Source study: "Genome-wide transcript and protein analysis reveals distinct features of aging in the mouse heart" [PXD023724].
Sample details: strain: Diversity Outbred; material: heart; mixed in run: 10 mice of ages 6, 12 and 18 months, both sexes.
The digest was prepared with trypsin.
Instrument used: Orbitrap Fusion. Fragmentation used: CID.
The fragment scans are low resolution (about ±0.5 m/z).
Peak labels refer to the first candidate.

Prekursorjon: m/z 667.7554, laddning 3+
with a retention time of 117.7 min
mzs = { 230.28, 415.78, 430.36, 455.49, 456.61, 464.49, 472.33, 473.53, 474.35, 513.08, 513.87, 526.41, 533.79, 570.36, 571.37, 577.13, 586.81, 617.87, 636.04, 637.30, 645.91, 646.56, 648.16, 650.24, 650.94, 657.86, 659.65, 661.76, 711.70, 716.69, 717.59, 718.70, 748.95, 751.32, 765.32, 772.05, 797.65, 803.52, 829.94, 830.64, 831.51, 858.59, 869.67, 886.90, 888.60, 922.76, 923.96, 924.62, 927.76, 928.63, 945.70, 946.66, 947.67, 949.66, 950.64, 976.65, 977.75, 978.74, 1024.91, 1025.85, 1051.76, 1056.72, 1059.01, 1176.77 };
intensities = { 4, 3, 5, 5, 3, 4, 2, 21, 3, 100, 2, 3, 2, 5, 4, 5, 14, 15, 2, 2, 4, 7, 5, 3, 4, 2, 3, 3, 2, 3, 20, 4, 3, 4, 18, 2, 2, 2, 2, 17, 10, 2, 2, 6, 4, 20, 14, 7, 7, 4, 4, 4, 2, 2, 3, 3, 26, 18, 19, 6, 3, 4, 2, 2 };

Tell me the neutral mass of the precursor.
The expression (m/z − 1.00728) × 3 evaluates to 2000.244 Da.

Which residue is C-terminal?
Lysine, written K.

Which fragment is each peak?
m/z 513.08: y5²⁺
m/z 977.75: b7
m/z 473.53: y2
m/z 717.59: b5
m/z 1024.91: y5
m/z 978.74: b7 isotope
m/z 765.32: b10²⁺
m/z 830.64: b6 or y3
m/z 586.81: y6²⁺ or b9²⁺
m/z 927.76: y4
m/z 1025.85: y5 isotope
m/z 455.49: y2-H2O
m/z 718.70: b5 isotope
m/z 928.63: y4 isotope
m/z 1056.72: b8-H2O
m/z 464.49: y4²⁺
m/z 474.35: y2 isotope
m/z 716.69: y8²⁺

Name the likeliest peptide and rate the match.
[TMT6plex]-GPSVFIFPPK[TMT6plex]PK[TMT6plex]
ID confidence: probable, 95%

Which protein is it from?
Ig gamma-3 chain C region (P03987), residues 119 to 130; the same sequence is also encoded elsewhere (other genes: 5).

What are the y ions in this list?
y2, y4, y5 and y8.

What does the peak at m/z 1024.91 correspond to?
The peak at m/z 1024.91 is assigned to y5, which represents the last 5 residues (PPKPK), charge 1+.